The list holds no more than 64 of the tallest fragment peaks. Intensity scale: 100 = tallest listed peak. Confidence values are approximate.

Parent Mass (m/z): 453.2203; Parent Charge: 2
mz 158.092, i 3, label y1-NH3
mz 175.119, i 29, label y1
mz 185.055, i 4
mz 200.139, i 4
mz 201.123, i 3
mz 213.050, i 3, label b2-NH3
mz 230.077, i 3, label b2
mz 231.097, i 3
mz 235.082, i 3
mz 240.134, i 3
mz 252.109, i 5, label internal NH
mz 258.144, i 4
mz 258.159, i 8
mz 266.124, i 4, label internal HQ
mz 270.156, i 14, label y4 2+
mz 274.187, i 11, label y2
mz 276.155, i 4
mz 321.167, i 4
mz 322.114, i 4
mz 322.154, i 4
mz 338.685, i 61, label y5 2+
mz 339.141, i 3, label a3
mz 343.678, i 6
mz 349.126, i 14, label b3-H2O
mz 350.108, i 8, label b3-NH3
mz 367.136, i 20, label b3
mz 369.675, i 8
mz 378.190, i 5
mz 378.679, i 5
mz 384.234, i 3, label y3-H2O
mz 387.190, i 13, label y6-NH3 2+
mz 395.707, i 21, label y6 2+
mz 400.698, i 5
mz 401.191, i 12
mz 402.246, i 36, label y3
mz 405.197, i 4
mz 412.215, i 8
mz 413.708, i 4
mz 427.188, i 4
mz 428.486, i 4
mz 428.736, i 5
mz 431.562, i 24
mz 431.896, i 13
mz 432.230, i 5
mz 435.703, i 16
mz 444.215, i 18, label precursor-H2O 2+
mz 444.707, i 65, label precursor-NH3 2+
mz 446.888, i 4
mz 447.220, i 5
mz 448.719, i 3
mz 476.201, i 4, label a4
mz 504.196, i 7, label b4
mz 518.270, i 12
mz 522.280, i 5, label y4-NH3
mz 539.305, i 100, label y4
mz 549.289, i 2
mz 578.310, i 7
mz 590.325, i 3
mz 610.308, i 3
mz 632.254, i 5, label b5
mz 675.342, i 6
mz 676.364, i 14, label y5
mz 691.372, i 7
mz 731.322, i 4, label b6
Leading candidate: DNHHQVR, probability 0.99
Molecular formula: C36H56N16O12
Backbone bonds with an ion: 6 of 6
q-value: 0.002
Species: Homo sapiens
Neutral mass: 904.426 Da
Specificity: one end was not made by the enzyme
Stretches of unproven order: none

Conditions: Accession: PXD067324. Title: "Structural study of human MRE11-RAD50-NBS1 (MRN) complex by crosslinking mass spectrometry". Source organism: Homo sapiens. Recorded for this sample: material: purified recombinant MRN complex with ATM and DNA; strain: Expi293F (expression host); treatment: BS3 crosslinking with 80 bp dsDNA, ATP and ATM; extract: in-gel trypsin digest. The peptides result from digestion with trypsin. Note that the instrument was Orbitrap Exploris 480. Processing: isotope clusters collapsed and converted to charge 1; other peaks left as measured.